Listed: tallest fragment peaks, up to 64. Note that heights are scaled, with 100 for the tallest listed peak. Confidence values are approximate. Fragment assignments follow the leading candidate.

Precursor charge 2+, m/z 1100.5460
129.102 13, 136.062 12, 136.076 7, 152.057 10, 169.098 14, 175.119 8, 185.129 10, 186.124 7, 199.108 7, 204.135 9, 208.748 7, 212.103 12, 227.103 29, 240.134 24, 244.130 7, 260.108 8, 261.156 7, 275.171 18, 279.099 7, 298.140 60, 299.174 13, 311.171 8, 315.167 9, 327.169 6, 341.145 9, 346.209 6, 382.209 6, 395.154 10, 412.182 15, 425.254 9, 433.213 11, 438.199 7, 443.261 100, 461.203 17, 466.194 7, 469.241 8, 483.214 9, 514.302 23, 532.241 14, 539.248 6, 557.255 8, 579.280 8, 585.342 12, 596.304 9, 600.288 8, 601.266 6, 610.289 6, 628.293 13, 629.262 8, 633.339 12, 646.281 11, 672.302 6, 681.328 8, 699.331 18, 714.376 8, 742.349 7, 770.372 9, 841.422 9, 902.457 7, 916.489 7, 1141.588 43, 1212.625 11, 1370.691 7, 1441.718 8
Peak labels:
204.135: y2 +GK
275.171: y3 +A
346.209: y4 +A
443.261: y5 +P
514.302: y6 +A
585.342: y7 +A
714.376: y8 +E
902.457: y10 +ST
1141.588: y13 +PAA
1212.625: y14 +A
1370.691: y16 +SA
1441.718: y17 +A
185.129: b2 +IA
299.174: b3 +N
596.304: b6 +PEA
129.102: y1-H2O
186.124: y2-H2O
579.280: b6-NH3
742.349: b7-NH3
240.134: AAP internal
298.140: PEA internal
311.171: AAPA internal
327.169: SAAP internal
341.145: NPE internal
412.182: ANPE internal
461.203: PEAY internal
532.241: PEAYA internal
557.255: PAASTE internal
136.076: Y immonium
Ranked matches:
* IANPEAYASAAPAASTEAAPAAGK, firm
Modified residues: none; Chemical formula: C95H150N26O34; Mass error: -1.5 ppm; Species: Neurospora crassa

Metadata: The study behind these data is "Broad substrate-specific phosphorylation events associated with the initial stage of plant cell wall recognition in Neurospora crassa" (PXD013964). The material is from Neurospora crassa. Conditions of this sample: strain: FGSC 2489; genotype: wild type; medium: Vogel's salts, pre-grown on 2% sucrose; treatment: glucomannodextrins; dose: 2 mM; time: 2 minute; extract: IMAC phosphopeptide enrichment. Protease for the digest: trypsin. Data acquired on Q Exactive.